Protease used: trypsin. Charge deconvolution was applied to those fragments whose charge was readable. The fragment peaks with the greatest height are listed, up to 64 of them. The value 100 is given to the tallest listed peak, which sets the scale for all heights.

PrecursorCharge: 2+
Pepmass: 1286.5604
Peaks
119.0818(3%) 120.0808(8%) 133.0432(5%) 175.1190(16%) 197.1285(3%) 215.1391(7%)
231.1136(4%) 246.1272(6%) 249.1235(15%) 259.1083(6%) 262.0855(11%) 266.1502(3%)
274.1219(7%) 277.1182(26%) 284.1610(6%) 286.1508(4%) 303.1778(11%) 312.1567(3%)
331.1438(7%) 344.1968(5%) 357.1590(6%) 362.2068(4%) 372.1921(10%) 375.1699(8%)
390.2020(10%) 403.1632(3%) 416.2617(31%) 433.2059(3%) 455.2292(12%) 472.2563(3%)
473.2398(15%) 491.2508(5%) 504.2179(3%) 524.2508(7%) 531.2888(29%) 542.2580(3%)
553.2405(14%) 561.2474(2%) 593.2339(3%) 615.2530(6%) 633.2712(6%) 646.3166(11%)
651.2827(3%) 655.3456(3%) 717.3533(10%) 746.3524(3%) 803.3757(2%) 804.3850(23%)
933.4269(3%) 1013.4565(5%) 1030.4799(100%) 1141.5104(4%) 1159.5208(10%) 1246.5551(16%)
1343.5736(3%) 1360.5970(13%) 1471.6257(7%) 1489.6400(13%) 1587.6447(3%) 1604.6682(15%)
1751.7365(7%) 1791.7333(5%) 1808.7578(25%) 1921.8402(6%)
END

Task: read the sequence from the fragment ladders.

With m/z 1286.5604 and charge 2+, the precursor has a neutral mass of 2571.106 Da.

y series, reading in from the C-terminus, initial value water plus a proton (19.018):
y1 175.1190: +156.1012 = R
y2 303.1778: +128.0588 = Q
y3 416.2617: +113.0839 = L/I
y4 531.2888: +115.0271 = D
y5 646.3166: +115.0278 = D
y6 717.3533: +71.0367 = A
y7 804.3850: +87.0317 = S
y8 933.4269: +129.0419 = E
y9 1030.4799: +97.0530 = P
y10 1159.5208: +129.0409 = E
y11 1246.5551: +87.0343 = S
y12 1360.5970: +114.0419 = N
y13 1489.6400: +129.0430 = E
y14 1604.6682: +115.0282 = D
y15 1751.7365: +147.0683 = F
y16 1808.7578: +57.0213 = G
y17 1921.8402: +113.0824 = L/I
Whole peptide (MH+) minus the last y ion: 650.27 = an unassigned stretch

b ions: N-terminus first, starting mass one proton (1.007):
b2 277.1182: +276.1109 = a mass that would fit E + F
b3 390.2020: +113.0838 = L/I
b4 491.2508: +101.0488 = T
b5 651.2827: +160.0319 = C(+57.02)

Sequence with mass gaps: {276.1109}LTC(cam)LGFDENSEPESADDLQR. I and L are not distinguished.

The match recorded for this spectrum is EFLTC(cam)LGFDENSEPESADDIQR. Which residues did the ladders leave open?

Gap 276.1109 -> EF (276.111)
The peptide's calculated mass is 2571.107 Da.

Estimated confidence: 99%
Assignments: 175.12 = y1+, 303.18 = y2+, 416.26 = y3+, 531.29 = y4+, 646.32 = y5+, 717.35 = y6+, 804.39 = y7+, 933.43 = y8+, 1030.48 = y9+, 1159.52 = y10+, 1246.56 = y11+, 1360.60 = y12+, 1489.64 = y13+, 1604.67 = y14+, 1751.74 = y15+, 1808.76 = y16+, 1921.84 = y17+, 277.12 = b2+, 390.20 = b3+, 491.25 = b4+, 651.28 = b5+, 286.15 = y2-NH3+, 1013.46 = y9-NH3+, 1141.51 = y10-H2O+, 1343.57 = y12-NH3+, 1471.63 = y13-H2O+, 1587.64 = y14-NH3+, 1791.73 = y16-NH3+, 259.11 = b2-H2O+, 372.19 = b3-H2O+, 473.24 = b4-H2O+, 633.27 = b5-H2O+, 746.35 = b6-H2O+, 803.38 = b7-H2O+, 249.12 = a2+, 362.21 = a3+, 197.13 = internal LT-H2O, 215.14 = internal LT, 246.13 = internal C(cam)L-CO, 262.09 = internal TC(cam), 274.12 = internal C(cam)L, 331.14 = internal C(cam)LG, 357.16 = internal LTC(cam)-H2O, 375.17 = internal LTC(cam), 433.21 = internal LGFD, 120.08 = imm(F), 133.04 = imm(C(cam))